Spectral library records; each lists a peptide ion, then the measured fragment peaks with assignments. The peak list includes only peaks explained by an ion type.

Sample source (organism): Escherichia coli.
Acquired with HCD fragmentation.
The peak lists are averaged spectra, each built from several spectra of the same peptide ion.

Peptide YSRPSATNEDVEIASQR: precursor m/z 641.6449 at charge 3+
BEGIN PEAKS
136.076 = 27% Y immonium
158.092 = 3% y1-NH3
175.119 = 26% y1
185.092 = 3% int PS
187.107 = 12% int DV-CO
201.123 = 9% int VE-CO
215.102 = 4% int DV
223.108 = 4% a2
226.082 = 4% int NE-H2O
227.066 = 4% int ED-H2O
229.118 = 9% int VE
244.092 = 8% int NE
245.077 = 5% int ED
251.102 = 3% b2
286.151 = 6% y2-NH3
303.177 = 7% y2
359.119 = 6% int NED
373.183 = 7% y3-NH3
390.209 = 41% y3
407.204 = 18% b3
443.235 = 3% y4-H2O
444.220 = 5% y4-NH3
460.167 = 3% int TNED
461.246 = 88% y4
561.247 = 7% b10++
574.330 = 77% y5
591.288 = 5% b5
634.330 = 6% a6
662.325 = 19% b6
685.362 = 12% y6-H2O
703.372 = 100% y6
735.377 = 4% a7
745.361 = 8% b7-H2O
763.373 = 20% b7
802.441 = 25% y7
877.416 = 21% b8
917.468 = 23% y8
978.461 = 4% a9
1006.456 = 7% b9
1046.510 = 5% y9
1104.458 = 10% b10-NH3
1121.485 = 64% b10
1220.551 = 6% b11
1349.595 = 14% b12
END PEAKS
Est. probability: 0.99